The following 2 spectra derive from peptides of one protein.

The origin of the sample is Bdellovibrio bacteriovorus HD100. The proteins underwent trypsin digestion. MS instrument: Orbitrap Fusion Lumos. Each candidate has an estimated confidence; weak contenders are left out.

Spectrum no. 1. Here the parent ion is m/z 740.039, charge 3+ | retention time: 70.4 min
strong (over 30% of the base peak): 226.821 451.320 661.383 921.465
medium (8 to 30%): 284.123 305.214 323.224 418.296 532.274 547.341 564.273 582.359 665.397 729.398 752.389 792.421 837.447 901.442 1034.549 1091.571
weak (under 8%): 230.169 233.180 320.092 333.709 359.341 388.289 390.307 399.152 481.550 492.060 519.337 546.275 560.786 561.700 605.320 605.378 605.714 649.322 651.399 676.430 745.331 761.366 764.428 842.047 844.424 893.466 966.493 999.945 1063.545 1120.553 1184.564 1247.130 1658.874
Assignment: [TMTpro]-LENMEIGPEGDM[Oxidation]MK[TMTpro], probability 98%
Labelled peaks: 284.123 [int(GPE)], 305.214 [whole tag], 320.092 [int(GDM[Oxidation])], 390.307 [a1], 399.152 [int(PEGD)], 418.296 [b1], 451.320 [y1], 532.274 [y7-CH4SO++], 547.341 [b2], 564.273 [y7++], 582.359 [y2], 649.322 [y9++], 661.383 [b3], 665.397 [y3-CH4SO], 729.398 [y3], 764.428 [a4], 792.421 [b4], 837.447 [y5-CH4SO], 844.424 [y4], 893.466 [a5], 901.442 [y5], 921.465 [b5], 966.493 [y6-CH4SO], 1034.549 [b6], 1063.545 [y7-CH4SO], 1091.571 [b7], 1184.564 [y8]

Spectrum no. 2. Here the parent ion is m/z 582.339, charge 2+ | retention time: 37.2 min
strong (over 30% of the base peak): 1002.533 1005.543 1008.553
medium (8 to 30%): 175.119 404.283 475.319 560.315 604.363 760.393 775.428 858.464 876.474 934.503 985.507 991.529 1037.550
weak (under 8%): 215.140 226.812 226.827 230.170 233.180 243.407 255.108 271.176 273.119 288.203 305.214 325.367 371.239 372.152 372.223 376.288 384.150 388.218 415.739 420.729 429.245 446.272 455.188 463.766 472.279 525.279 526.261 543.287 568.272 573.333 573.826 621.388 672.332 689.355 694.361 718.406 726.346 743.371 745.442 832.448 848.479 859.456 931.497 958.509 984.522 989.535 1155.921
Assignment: [TMTpro]-VAENGTIR, probability 99%
Labelled peaks: 175.119 [y1], 255.108 [int(NGT-H2O)], 271.176 [y2-NH3], 273.119 [int(NGT)], 288.203 [y2], 305.214 [whole tag], 371.239 [y3-H2O], 372.152 [int(AENG)], 372.223 [y3-NH3], 376.288 [a1], 404.283 [b1], 429.245 [y4-NH3], 446.272 [y4], 475.319 [b2], 543.287 [y5-NH3], 560.315 [y5], 573.333 [parent-H2O++], 573.826 [parent-NH3++], 604.363 [b3], 672.332 [y6-NH3], 689.355 [y6], 718.406 [b4], 743.371 [y7-NH3], 760.393 [y7], 775.428 [b5], 848.479 [a6], 858.464 [b6-H2O], 859.456 [b6-NH3], 876.474 [b6]

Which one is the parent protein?
Valine--tRNA ligase (valS, Q6MQK8).

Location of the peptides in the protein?
VAENGTIR (377-384), LENMEIGPEGDMMK (792-805).

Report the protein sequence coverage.
The sequence coverage is 22 of 894 residues, equal to 2%.